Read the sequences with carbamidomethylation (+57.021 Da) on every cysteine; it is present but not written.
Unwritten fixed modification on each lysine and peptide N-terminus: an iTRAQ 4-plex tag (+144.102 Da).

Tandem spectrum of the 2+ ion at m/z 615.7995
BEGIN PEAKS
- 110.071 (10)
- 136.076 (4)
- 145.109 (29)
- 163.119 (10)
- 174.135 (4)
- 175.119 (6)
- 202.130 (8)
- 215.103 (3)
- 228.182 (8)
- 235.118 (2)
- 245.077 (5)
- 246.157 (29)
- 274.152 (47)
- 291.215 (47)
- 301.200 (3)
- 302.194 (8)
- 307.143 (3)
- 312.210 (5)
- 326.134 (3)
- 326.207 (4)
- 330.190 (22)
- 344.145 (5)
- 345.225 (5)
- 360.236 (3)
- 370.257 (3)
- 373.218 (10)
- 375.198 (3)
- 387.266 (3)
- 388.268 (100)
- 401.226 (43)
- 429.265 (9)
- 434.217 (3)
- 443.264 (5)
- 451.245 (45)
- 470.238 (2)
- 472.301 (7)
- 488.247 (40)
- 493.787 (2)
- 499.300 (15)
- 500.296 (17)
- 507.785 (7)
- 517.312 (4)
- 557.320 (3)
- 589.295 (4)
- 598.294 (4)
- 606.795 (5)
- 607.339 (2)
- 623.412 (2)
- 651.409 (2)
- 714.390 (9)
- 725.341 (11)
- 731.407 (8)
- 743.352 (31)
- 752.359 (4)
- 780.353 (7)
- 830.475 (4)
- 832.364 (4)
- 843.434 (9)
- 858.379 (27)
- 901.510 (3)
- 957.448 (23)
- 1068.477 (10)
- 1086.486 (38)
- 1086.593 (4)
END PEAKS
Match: EVDEYCK
Estimated confidence: 99%
PTMs: only the fixed ones; Molecular formula: C47[13C]6H83N11[15N]2O18S; Precursor error: +0.2 ppm; Share of listed intensity explained: 48%; Backbone bonds with an ion: 5 of 6; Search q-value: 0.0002; From protein: Sorbitol dehydrogenase (Sord, Q64442); Protein positions: 101-107; Organism: Mus musculus
Explained peaks: 291.215 -> y(1) +K; 451.245 -> y(2) +C; 743.352 -> y(4) +EY; 858.379 -> y(5) +D; 957.448 -> y(6) +V; 274.152 -> b(1) +E; 373.218 -> b(2) +V; 488.247 -> b(3) +D; 780.353 -> b(5) +EY; 434.217 -> y(2)-NH3; 725.341 -> y(4)-H2O; 470.238 -> b(3)-H2O; 246.157 -> a(1); 345.225 -> a(2); 752.359 -> a(5); 606.795 -> prec-H2O 2+; 215.103 -> int. VD; 245.077 -> int. DE; 326.134 -> int. VDE-H2O; 344.145 -> int. VDE; 136.076 -> immonium Y; 145.109 -> intact tag

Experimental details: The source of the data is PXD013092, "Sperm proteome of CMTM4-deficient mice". The sample was prepared from Mus musculus. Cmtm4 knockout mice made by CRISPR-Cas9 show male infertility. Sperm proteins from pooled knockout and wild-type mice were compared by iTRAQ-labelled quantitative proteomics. Sample conditions: material: sperm; itraq mix: Cmtm4 knockout and wild type. Digestion protease: trypsin. Instrument | Q Exactive.